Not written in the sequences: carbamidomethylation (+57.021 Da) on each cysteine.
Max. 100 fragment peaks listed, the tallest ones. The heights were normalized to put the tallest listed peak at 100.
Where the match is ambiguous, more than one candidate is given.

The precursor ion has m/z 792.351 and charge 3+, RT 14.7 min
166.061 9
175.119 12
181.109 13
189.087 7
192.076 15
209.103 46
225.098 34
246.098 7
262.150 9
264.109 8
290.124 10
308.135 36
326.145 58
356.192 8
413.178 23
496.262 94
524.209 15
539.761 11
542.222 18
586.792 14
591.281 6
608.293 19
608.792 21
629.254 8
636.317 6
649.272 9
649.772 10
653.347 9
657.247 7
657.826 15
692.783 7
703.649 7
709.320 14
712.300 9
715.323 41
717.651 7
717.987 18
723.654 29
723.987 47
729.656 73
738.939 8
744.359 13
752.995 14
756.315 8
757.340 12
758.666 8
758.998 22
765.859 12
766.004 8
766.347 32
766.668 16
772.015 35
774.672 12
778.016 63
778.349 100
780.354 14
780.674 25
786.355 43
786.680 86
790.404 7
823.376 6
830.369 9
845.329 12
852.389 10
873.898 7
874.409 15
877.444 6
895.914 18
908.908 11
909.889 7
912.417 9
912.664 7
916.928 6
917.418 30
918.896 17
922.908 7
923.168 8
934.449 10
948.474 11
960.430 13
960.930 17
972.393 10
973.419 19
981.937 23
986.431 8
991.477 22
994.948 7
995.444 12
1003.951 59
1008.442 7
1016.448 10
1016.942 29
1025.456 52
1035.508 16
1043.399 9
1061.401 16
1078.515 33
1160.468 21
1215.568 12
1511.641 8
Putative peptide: TSHSESTDSEVHSGGSHR(+0.98)PHSR (prob. 0.90)
PTMs: citrullination on R18 | Formula: C93H143N35O39 | Calculated mass: 2374.0282 Da | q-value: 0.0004 | Protein's organism: Homo sapiens | Order not shown by the fragments: S9-E10, P19-H20
Ion assignments: 496.262 -> y4 | 786.680 -> prec-17(3+) | 729.656 -> y20(3+) | 326.145 -> b3 | 1025.456 -> y19(2+) | 786.355 -> prec-18(3+) | 308.135 -> b3-18 | 225.098 -> int SH | 1078.515 -> y10 | 917.418 -> y17(2+) | 1016.942 -> y19-17(2+) | 413.178 -> b4 | 981.937 -> y18(2+) | 991.477 -> y9 | 608.792 -> y11(2+)+i | 1160.468 -> b11 | 973.419 -> y18-17(2+) | 608.293 -> y11(2+) | 542.222 -> b5 | 1061.401 -> b10 | 524.209 -> b5-18 | 657.826 -> y12(2+) | 175.119 -> y1 | 1215.568 -> y11 | 845.329 -> b8 | 765.859 -> y14(2+) | 757.340 -> y14-17(2+) | 539.761 -> y10(2+) | 908.908 -> y17-17(2+) | 1016.448 -> y19-18(2+) | 649.772 -> b12(2+)+i | 934.449 -> y8 | 653.347 -> y5 | 649.272 -> b12(2+) | 712.300 -> b7-18 | 262.150 -> y2 | 1043.399 -> b10-18 | 629.254 -> b6 | 758.666 -> y21(3+) | 189.087 -> b2 | 873.898 -> y16(2+) | 692.783 -> b13(2+) | 790.404 -> y6 | 636.317 -> y5-17 | 877.444 -> y7 | 823.376 -> y15(2+)

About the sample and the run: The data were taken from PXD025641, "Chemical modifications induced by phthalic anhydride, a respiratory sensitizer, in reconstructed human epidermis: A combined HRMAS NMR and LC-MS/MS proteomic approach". This one is from Homo sapiens. The sample: material: reconstructed human epidermis. The digestion used trypsin. The instrument in this experiment was Q Exactive HF.